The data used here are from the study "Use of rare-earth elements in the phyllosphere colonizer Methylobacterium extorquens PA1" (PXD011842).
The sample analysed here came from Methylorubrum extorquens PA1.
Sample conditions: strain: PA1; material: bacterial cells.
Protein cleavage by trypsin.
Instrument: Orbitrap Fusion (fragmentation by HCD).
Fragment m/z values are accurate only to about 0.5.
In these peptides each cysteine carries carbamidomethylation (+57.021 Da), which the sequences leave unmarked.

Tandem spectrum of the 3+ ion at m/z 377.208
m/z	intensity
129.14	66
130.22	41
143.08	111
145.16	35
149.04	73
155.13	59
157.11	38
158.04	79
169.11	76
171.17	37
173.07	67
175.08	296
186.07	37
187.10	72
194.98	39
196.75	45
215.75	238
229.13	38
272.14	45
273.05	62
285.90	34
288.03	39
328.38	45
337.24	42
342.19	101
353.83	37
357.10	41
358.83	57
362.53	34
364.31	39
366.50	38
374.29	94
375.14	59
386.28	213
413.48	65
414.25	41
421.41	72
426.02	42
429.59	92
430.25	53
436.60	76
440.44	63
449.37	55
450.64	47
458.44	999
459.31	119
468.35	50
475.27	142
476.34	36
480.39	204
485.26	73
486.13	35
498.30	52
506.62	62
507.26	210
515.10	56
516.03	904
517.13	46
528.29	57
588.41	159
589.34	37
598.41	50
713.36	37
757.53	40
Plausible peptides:
1. VDGNRITGAAR (confident, 99%)
Mods: none
Molecular formula: C45H80N18O16
Explained intensity: 50%
Neutral mass: 1128.602 Da
Residues whose order the peaks leave open: G8-A10
Fragment matches: 458.44 is y9++, 516.03 is y10++, 175.08 is y1+, 386.28 is b4+, 507.26 is y10-NH3++ or y10-H2O++, 588.41 is y6+, 475.27 is y5+, 374.29 is y4+, 429.59 is y8++, 272.14 is b3+, 589.34 is y6+ isotope, 476.34 is y5+ isotope